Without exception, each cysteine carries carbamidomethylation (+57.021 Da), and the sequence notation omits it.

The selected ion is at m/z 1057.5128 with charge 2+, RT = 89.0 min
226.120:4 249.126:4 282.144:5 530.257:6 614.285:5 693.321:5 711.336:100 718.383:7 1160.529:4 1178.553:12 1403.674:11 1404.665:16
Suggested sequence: SSVWGPPDACRGDLRDVAR - 60%
Neutral mass: 2113.011 Da
What each peak is: b6 at 614.285 | b7 at 711.336 | y12 at 1403.674

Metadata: The sample analysed here came from Homo sapiens. Sample details: strain: U2OS; material: cells. Proteolysis: trypsin. Instrument of acquisition: Q Exactive.